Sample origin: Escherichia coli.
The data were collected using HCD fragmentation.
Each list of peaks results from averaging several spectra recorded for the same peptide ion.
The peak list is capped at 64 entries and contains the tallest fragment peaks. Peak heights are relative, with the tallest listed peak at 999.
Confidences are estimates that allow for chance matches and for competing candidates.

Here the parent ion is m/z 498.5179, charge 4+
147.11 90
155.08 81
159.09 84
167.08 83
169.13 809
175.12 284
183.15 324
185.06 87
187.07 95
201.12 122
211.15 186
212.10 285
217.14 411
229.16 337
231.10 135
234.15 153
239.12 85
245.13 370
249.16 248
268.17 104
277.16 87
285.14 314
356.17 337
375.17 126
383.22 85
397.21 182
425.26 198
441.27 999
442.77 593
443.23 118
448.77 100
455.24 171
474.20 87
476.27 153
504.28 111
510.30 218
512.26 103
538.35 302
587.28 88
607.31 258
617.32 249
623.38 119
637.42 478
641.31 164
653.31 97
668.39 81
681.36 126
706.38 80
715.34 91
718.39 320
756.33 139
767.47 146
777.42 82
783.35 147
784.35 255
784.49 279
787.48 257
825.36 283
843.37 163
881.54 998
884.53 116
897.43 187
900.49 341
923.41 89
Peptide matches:
  FHAVGEDSAPVPFVIHLR [near certain, 99%]
Modified residues: none
Elemental formula: C93H139N25O24
Explained intensity: 38%
Species: Escherichia coli
Fragment annotation: 441.27 y7(2+); 881.54 y7; 637.42 y5; 356.17 b3; 285.14 b2; 538.35 y4; 175.12 y1; 825.36 b8-H2O; 784.49 y6; 425.26 y3; 455.24 b4; 641.31 b6; 843.37 b8; 767.47 y6-NH3; 756.33 b7; 268.17 internal-APV; 512.26 b5